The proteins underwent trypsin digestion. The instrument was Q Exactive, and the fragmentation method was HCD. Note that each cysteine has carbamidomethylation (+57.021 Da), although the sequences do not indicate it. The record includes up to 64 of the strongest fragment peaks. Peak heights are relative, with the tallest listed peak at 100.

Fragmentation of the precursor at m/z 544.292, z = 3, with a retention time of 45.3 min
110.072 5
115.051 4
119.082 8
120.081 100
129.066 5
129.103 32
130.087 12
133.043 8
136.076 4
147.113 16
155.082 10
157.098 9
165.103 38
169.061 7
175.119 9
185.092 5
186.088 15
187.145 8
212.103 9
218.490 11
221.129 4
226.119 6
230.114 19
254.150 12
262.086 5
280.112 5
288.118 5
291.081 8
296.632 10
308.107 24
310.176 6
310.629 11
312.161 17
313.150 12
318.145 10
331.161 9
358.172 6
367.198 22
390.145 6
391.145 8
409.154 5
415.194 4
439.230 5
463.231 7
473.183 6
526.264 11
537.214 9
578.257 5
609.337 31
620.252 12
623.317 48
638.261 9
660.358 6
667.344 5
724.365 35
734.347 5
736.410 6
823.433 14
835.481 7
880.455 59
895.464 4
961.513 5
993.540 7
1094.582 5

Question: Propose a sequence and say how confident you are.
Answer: GQLK[GG]EPGALPSTYR
Probability correct: 0.99

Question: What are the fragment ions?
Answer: {"175.119": "y1", "439.230": "y3", "526.264": "y4", "623.317": "y5", "312.161": "y5^2", "961.513": "y9", "186.088": "b2", "895.464": "b8", "169.061": "b2-NH3", "136.076": "immonium Y"}

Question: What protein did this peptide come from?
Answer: Telomerase protein component 1 (TEP1, Q99973), residues 1224 to 1237.

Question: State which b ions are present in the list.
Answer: b2 and b8.